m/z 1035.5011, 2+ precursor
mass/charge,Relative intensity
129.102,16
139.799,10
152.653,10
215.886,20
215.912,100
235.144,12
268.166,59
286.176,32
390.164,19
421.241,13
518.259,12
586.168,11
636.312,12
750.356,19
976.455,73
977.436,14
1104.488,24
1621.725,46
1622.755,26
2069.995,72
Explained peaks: 636.312 y5, 750.356 y6, 976.455 y8, 286.176 b3, 268.166 b3-H2O, 2069.995 prec, 390.164 internal PYE, 518.259 internal PYEK
Candidate sequences:
* VSVYPYEKQPENPNSYR | good, 90%
Chemical formula: C93H136N24O30
Monoisotopic mass: 2068.9854 Da
Organism: Brachypodium distachyon
Residues the ladder does not order: V1-V3, Y4-Q9, P10-E11, P13-R17

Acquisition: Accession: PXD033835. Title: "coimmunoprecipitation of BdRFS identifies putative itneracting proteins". Organism of origin: Brachypodium distachyon. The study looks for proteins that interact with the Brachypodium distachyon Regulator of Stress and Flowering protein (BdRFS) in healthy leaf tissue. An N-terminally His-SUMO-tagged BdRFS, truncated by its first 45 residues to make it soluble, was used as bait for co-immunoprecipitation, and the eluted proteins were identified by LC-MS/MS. Experimental condition: material: leaf; health: healthy; extract: co-immunoprecipitation eluate, in-gel trypsin digest. Cleaved with trypsin. For these measurements the instrument was Q Exactive HF. The software merged each recognised isotope cluster into one peak at charge 1.